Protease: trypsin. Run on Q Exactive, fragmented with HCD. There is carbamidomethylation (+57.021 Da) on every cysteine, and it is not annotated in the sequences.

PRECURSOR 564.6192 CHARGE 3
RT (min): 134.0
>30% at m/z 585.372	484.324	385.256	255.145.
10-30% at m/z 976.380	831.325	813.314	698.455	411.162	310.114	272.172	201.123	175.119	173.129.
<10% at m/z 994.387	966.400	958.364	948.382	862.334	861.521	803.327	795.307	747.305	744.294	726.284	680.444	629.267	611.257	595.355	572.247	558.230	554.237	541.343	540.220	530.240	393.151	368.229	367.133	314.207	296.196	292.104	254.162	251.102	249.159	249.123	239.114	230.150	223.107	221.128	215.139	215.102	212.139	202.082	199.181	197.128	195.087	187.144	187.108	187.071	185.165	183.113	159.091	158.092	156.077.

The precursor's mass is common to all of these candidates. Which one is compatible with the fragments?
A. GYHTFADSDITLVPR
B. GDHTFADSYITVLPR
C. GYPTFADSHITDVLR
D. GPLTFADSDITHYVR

B, peptide GDHTFADSYITVLPR. Matches among the b and y ions: 7 for A, 15 for B, 1 for C and 1 for D.

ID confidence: near certain, 99%
Peak labels:
158.09 → y1-NH3
173.13 → int TV-CO
175.12 → y1
183.11 → int TV-H2O
187.07 → int AD
187.14 → int IT-CO
197.13 → int IT-H2O
201.12 → int TV
215.14 → int IT
221.13 → int TF-CO
223.11 → int SY-CO
239.11 → int HT
249.12 → int TF
251.10 → int SY
254.16 → y2-H2O
255.15 → y2-NH3
272.17 → y2
292.10 → b3-H2O
296.20 → int ITV-H2O
310.11 → b3
314.21 → int ITV
368.23 → y3-NH3
385.26 → y3
393.15 → b4-H2O
411.16 → b4
484.32 → y4
540.22 → b5-H2O
554.24 → b10(2+)
558.23 → b5
585.37 → y5
611.26 → b6-H2O
629.27 → b6
680.44 → y6-H2O
698.46 → y6
726.28 → b7-H2O
744.29 → b7
803.33 → a8
813.31 → b8-H2O
831.33 → b8
861.52 → y7
966.40 → a9
976.38 → b9-H2O
994.39 → b9